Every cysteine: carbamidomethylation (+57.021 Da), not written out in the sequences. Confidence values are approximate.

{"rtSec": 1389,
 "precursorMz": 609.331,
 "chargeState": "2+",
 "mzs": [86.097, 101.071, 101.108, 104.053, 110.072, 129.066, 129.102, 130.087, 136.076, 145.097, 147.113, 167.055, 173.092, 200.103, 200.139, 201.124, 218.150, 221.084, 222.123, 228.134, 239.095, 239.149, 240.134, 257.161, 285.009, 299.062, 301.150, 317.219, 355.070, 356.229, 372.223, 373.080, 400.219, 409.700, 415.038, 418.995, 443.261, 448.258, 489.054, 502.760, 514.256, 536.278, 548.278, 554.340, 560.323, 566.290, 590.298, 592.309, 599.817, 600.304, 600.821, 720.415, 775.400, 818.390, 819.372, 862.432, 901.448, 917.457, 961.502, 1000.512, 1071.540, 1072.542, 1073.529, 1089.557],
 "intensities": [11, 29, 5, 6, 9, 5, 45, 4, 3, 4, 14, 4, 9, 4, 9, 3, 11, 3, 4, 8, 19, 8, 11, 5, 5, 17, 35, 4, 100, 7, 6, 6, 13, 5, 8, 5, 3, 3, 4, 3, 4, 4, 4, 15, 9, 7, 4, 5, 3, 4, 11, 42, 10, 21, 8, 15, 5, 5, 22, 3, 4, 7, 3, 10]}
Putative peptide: KQVSPTEMVAK [99%]
Modifications: none
Elemental formula: C52H92N14O17S
Intensity explained: 38%
Protein match: BEN domain-containing protein 3 (BEND3, Q5T5X7)
Residues: 229-239
Species: Homo sapiens
Assignments: 101.071 imm(Q) | 101.108 a(1)+ | 104.053 imm(M) | 129.102 y(1)-H2O+ | 130.087 y(1)-NH3+ | 147.113 y(1)+ | 200.139 y(2)-H2O+ | 201.124 y(2)-NH3+ | 218.150 y(2)+ | 239.149 b(2)-H2O+ | 240.134 b(2)-NH3+ | 257.161 b(2)+ | 317.219 y(3)+ | 356.229 b(3)+ | 443.261 b(4)+ | 448.258 y(4)+ | 536.278 b(10)++ | 600.821 parent-NH3++ | 775.400 y(7)+ | 862.432 y(8)+ | 901.448 b(8)+ | 961.502 y(9)+ | 1000.512 b(9)+ | 1071.540 b(10)+ | 1072.542 y(10)-NH3+ | 1089.557 y(10)+

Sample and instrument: The sample derives from Homo sapiens. Sample details: strain: U2OS; treatment: hydroxyurea; time: 2 h; extract: His10-SUMO-2 conjugate purification (denaturing). The protease here was trypsin. The peptide ions were fragmented by HCD.